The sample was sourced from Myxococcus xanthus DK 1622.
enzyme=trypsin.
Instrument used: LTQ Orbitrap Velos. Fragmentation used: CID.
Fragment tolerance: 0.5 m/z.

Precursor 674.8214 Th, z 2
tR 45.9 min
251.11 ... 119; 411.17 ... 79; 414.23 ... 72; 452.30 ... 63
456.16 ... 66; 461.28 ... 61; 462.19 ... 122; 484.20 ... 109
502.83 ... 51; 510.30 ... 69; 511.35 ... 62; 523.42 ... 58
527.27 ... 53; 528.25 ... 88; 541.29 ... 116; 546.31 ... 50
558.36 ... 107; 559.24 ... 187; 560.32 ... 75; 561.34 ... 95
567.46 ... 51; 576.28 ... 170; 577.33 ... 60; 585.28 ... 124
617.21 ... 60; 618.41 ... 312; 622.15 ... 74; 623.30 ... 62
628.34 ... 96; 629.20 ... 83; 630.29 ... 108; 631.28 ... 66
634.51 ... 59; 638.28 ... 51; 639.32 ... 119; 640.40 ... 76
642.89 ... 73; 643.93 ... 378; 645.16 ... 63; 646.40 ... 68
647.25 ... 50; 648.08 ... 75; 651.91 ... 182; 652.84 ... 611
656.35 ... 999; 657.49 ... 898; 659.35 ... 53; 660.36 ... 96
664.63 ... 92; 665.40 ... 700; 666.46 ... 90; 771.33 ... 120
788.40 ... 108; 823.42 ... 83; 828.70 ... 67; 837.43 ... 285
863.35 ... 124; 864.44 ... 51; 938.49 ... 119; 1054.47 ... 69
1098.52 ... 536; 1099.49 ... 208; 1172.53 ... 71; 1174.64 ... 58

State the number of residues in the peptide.
It has 11 residues.

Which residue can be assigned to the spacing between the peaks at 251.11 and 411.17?
The difference is 160.06, which corresponds to cysteine (C) with carbamidomethylation, residue mass 160.03.

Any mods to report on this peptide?
Yes, the peptide is modified: carbamidomethylation on C3.

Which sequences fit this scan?
LHC(+57.02)DYVVASER - 0.99

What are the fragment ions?
* 251.11 = b2
* 411.17 = b3
* 462.19 = y4
* 561.34 = y5
* 618.41 = y10++
* 660.36 = y6
* 665.40 = p-H2O++
* 788.40 = b6
* 823.42 = y7
* 938.49 = y8
* 1098.52 = y9
* 1099.49 = y9 isotope
* 1174.64 = b10